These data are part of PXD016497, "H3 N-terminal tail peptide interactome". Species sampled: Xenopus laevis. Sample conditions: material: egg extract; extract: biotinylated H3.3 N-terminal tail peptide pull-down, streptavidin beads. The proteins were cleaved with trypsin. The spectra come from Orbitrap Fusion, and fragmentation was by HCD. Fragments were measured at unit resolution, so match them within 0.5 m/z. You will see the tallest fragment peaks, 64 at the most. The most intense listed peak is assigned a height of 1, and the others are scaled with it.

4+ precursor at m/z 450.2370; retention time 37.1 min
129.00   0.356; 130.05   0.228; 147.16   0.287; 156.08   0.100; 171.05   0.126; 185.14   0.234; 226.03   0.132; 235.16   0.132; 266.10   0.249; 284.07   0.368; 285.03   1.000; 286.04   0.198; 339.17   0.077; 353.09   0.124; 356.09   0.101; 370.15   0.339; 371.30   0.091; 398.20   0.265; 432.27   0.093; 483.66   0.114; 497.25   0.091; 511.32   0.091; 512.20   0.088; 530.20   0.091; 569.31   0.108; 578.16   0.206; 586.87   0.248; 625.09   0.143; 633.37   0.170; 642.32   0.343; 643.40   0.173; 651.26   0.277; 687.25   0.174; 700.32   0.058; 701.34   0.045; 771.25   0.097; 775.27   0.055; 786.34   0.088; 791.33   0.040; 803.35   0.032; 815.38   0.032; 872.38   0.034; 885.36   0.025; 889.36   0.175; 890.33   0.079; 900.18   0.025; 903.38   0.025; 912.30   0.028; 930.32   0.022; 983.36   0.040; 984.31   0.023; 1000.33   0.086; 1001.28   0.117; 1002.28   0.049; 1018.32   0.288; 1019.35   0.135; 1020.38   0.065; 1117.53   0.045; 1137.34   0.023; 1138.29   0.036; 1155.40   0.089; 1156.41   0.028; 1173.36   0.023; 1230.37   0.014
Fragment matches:
y1 +K 147.16
y2 +H 284.07
y6 815.38
y8++ +NE 530.20
y9++ +N 586.87
y10++ +E 651.26
b2 +LG 171.05
b3 +N 285.03
b4 +L 398.20
b5 +V 497.25
b9 983.36
b12++ +RIF 700.32
y1-H2O 129.00
y2-H2O 266.10
y5-NH3 or y10-H2O++ 642.32
b9 13C 984.31
Candidates:
1. LGNLVENNERIFDHK [0.99]
Elemental formula: C78H124N24O25
Calculated monoisotopic mass: 1796.9169 Da
Precursor error: +1.1 ppm
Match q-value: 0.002
Precursor neutral mass: 1796.919 Da